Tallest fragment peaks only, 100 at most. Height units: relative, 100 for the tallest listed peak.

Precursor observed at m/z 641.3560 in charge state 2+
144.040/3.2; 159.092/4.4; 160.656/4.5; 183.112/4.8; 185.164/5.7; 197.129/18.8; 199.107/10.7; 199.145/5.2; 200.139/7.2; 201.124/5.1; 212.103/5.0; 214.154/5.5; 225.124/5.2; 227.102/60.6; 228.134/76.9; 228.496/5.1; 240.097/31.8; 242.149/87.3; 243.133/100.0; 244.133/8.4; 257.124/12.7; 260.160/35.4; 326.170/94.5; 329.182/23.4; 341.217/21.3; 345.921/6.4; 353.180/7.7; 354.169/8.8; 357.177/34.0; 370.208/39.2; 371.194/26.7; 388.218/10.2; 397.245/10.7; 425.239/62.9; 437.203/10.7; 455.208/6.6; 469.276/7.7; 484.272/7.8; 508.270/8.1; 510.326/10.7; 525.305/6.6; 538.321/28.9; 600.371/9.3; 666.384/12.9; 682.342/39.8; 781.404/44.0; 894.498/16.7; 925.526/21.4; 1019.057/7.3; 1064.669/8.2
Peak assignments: y2 260.160; y3 388.218; y5 600.371; b3 228.134; b4 357.177; b7 682.342; b8 781.404; b9 894.498; y2-H2O 242.149; y2-NH3 243.133; y3-H2O 370.208; y3-NH3 371.194; y4-NH3 484.272; a3 200.139; a4 329.182; int(PEV) 326.170; int(VLQ) 341.217; int(PEVV) 425.239; int(VLQQ) 469.276; int(PEVVL) 538.321; int(PEVVLQ) 666.384
Sequence: GGLEPEVVLQQL, almost certain, 99%
Modified residues: none
Formula: C57H96N14O19
Error: -0.1 ppm
Share of listed intensity explained: 72%
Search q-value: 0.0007
Protein match: Serine/threonine-protein kinase/endoribonuclease IRE2 (ERN2, Q76MJ5)
Protein positions: 610-621
Organism: Homo sapiens
Measured neutral mass: 1280.697 Da

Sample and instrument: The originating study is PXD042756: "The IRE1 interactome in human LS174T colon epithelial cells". This one is from Homo sapiens. The sample: strain: LS174T; material: colon epithelial cell line. Protein cleavage by trypsin. Spectrometer: Q Exactive. Fragments with a clear isotope pattern were recalculated as singly charged ions.